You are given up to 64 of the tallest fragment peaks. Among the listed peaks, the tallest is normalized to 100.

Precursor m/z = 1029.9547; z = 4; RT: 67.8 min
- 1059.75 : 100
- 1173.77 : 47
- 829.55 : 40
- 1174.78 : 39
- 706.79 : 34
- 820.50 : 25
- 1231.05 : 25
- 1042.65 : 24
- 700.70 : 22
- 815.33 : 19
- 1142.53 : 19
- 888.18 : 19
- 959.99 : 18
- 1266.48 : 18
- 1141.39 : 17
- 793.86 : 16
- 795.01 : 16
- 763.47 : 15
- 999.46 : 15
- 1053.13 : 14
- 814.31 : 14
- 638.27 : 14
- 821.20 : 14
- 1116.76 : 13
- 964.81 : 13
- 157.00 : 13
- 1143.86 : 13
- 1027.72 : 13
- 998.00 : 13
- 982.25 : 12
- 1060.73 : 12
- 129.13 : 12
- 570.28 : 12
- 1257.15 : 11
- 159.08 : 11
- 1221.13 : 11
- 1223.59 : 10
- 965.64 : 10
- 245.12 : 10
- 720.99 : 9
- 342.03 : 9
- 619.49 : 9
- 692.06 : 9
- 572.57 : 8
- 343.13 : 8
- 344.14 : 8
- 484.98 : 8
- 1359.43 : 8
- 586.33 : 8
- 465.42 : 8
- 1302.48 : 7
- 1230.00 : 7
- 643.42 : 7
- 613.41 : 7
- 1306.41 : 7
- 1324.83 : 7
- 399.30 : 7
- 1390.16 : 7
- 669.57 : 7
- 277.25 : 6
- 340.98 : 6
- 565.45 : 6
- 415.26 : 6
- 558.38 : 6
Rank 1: VGAKGPQQDSDSDDGEALGGNPM[Oxidation]VAGFQDDVDIEDQTHGK at M+1 (probable)
Elemental formula: C168H259N49O70S
Calculated mass: 4114.7934 Da
Protein: Rab-like protein 6 (Rabl6, Q5U3K5)
Position in protein: 427-466
Organism: Mus musculus
Measured neutral mass: 4115.790 Da (M+1 peak)
Peak labels: 129.13 a2 or y1-H2O, 157.00 b2, 340.98 y3, 484.98 b10 2+, 570.28 y5, 638.27 b7, 643.42 b13 2+, 700.70 b14 2+, 793.86 b16 2+, 814.31 y7, 820.50 y23 3+ or b17-H2O 2+, 829.55 b17 2+, 888.18 y16 2+, 1042.65 y9, 1059.75 y19 2+, 1116.76 y20 2+, 1141.39 y10, 1142.53 a12, 1173.77 y22 2+, 1221.13 y23-H2O 2+, 1230.00 y23 2+

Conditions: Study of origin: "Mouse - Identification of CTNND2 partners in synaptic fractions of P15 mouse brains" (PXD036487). Sample source (organism): Mus musculus. Brain subcellular fractionation gave CHAPS-solubilised synaptic membranes; co-IP used anti-CTNND2 or IgG cross-linked to protein G magnetic beads; on-bead trypsin/LysC digestion; C18 StageTip desalting; LC-MS/MS on an Orbitrap Fusion. The sample: strain: Swiss; material: brain synaptic membrane fraction; time: postnatal day 15. Protein cleavage by trypsin. Mass spectrometer: Orbitrap Fusion. Fragmentation method: HCD. Fragment masses are of low resolution, good to about 0.5 m/z.